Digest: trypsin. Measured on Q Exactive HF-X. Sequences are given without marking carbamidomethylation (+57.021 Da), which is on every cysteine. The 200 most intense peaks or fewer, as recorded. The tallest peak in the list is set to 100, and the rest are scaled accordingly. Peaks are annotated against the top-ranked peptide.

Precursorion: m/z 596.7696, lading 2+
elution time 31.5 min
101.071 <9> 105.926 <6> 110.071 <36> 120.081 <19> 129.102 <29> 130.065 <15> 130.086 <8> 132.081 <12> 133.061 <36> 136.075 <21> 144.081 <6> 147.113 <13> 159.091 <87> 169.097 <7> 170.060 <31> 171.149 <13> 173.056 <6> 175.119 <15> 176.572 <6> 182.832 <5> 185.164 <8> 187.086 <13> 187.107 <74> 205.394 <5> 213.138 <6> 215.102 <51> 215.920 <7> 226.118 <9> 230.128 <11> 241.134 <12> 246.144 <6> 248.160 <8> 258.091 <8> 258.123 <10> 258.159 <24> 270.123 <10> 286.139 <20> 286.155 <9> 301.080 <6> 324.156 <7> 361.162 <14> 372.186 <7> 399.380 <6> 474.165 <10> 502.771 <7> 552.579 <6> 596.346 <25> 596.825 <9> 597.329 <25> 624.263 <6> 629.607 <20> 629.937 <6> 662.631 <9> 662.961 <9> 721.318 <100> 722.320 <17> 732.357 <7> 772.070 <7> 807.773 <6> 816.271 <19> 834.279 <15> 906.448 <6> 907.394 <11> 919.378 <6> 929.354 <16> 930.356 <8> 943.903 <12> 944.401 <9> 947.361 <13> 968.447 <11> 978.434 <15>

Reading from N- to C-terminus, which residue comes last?
K = lysine.

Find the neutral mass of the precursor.
With 1.00728 as the proton mass, (m/z − 1.00728) × 2 = 1191.525 Da.

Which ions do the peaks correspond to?
147.113: y1 +K, 248.160: y2 +T, 624.263: y5 +CSE, 721.318: y6 +P, 361.162: y6++, 907.394: y7 +W, 978.434: y8 +A, 215.102: b2 +DV, 286.139: b3 +A, 129.102: y1-H2O, 130.086: y1-NH3, 187.107: a2, 474.165: int PCSE, 159.091: imm. W, 722.320: y6 isotope

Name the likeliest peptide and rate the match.
DVAWPCSETK (0.99)

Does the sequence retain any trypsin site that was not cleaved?
None present.

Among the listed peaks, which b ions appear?
b2 and b3.